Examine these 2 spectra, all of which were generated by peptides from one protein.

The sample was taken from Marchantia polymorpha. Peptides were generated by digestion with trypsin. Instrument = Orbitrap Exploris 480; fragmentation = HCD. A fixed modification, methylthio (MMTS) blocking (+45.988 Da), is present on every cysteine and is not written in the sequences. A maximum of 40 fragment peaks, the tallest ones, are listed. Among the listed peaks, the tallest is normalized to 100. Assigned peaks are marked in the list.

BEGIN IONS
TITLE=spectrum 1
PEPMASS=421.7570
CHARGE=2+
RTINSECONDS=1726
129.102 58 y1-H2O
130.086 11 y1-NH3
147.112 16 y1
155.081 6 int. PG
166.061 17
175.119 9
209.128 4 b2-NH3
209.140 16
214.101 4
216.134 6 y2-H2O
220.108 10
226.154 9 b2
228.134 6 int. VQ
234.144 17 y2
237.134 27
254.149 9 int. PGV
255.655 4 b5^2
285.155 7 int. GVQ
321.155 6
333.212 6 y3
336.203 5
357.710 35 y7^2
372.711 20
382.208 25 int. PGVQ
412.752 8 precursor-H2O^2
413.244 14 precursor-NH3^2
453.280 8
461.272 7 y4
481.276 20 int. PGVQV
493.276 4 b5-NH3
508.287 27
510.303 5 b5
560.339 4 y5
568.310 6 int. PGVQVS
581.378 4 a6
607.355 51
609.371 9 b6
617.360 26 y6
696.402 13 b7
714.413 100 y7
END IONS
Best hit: KPGVQVSK
Conf.: 99%
Competing matches: none found

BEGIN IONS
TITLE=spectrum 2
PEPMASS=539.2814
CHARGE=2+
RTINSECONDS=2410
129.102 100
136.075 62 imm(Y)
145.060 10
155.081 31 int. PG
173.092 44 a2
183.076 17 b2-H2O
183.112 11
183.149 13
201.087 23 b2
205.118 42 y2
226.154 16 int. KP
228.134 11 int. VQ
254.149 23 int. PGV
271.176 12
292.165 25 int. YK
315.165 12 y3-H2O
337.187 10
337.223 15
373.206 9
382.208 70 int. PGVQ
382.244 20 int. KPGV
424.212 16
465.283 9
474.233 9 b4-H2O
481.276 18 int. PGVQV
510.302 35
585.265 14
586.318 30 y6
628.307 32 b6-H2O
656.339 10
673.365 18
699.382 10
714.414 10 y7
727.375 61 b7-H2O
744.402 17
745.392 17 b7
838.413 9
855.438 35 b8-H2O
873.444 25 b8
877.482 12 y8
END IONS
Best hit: EAYKPGVQVS
Conf.: 99%
Competing matches: none found

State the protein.
Uncharacterized protein (AXG93_3052s1140, A0A176WJ33).

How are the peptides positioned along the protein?
EAYKPGVQVS (199-208), KPGVQVSK (202-209).

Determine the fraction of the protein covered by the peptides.
Covered residues: 11/432 (3%).